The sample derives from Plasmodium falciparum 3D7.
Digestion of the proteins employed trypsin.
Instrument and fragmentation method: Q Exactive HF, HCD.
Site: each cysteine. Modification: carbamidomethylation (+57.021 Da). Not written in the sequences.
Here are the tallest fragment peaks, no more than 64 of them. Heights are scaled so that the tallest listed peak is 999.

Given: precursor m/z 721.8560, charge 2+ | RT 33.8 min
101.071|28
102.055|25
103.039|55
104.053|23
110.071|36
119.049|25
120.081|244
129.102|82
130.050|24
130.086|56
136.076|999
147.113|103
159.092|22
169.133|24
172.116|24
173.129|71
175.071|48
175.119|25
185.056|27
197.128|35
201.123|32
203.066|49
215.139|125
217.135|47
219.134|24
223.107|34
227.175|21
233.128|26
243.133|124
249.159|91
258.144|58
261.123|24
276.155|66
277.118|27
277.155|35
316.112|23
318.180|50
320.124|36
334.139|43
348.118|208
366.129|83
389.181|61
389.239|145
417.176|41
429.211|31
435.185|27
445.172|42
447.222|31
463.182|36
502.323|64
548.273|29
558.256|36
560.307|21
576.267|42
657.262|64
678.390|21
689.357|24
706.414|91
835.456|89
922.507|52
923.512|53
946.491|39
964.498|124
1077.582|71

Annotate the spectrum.
147.113: y1
276.155: y2
389.239: y3
502.323: y4
706.414: y6
835.456: y7
964.498: y8
1077.582: y9
203.066: b2
366.129: b3
129.102: y1-H2O
130.086: y1-NH3
258.144: y2-H2O
946.491: y8-H2O
185.056: b2-H2O
348.118: b3-H2O
175.071: a2
215.139: int LE-CO
227.175: int IL
243.133: int LE
249.159: int YL-CO
277.155: int YL
316.112: int EEG
318.180: int GFI
334.139: int EGF
447.222: int EGFI
463.182: int EEGF
102.055: immonium E
120.081: immonium F
136.076: immonium Y

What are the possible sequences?
DSYLEEGFILEK (confidence 99%)

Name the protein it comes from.
CCT-beta (PF3D7_0306800, O97247), residues 213 to 224.